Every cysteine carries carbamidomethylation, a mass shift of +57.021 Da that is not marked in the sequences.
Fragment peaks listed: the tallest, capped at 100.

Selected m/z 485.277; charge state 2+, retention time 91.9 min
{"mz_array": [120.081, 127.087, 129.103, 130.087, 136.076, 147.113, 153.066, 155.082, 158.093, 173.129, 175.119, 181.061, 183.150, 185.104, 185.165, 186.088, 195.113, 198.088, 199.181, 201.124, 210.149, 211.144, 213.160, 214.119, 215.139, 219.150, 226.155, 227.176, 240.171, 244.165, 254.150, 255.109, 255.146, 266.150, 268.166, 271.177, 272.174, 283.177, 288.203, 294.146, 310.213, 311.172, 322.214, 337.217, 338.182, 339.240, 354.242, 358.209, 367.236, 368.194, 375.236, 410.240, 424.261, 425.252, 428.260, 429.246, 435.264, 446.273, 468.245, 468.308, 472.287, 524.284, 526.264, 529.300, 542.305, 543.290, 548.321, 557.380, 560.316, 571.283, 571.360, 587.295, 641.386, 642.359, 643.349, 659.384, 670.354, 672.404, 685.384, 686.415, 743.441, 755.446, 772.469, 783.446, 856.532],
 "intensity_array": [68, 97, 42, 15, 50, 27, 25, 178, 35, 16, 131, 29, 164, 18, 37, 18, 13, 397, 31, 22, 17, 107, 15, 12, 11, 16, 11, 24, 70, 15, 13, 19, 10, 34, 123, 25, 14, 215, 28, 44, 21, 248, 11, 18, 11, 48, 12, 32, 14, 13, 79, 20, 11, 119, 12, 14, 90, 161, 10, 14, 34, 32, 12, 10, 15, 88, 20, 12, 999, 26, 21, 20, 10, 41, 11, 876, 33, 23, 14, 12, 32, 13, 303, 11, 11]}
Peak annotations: 175.119 y(1)+ +R; 288.203 y(2)+ +L; 375.236 y(3)+ +S; 446.273 y(4)+ +A; 560.316 y(5)+ +N; 659.384 y(6)+ +V; 772.469 y(7)+ +L; 435.264 y(8)++ +P; 198.088 b(2)+ +(+43.01)-GP; 311.172 b(3)+ +L; 410.240 b(4)+ +V; 524.284 b(5)+ +N; 158.093 y(1)-NH3+; 271.177 y(2)-NH3+; 358.209 y(3)-NH3+; 428.260 y(4)-H2O+; 429.246 y(4)-NH3+; 542.305 y(5)-H2O+; 543.290 y(5)-NH3+; 642.359 y(6)-NH3+; 755.446 y(7)-NH3+; 283.177 a(3)+; 173.129 int(SL-CO); 183.150 int(PL-CO); 185.165 int(LV-CO); 186.088 int(NA); 201.124 int(SL); 211.144 int(PL); 213.160 int(LV); 214.119 int(VN); 310.213 int(PLV)
Best hit: (+43.01)-GPLVNASLR
Probability: 0.99
Alternative assignments: none in contention
Mods: carbamylation on the N-terminus; Chemical formula: C41H72N14O13; Theoretical neutral mass: 968.5403 Da; From protein: Protein arginine N-methyltransferase 5 (PRMT5, O14744); Precursor neutral mass: 968.539 Da; Residues the ladder does not order: none

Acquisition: Sampled organism(s): Homo sapiens. Experimental condition: run type: fraction series; strain: HEK293; material: cells; dose: 250 µg peptide; fraction: 05. The proteins had been digested by trypsin. The peptide ions were fragmented by HCD.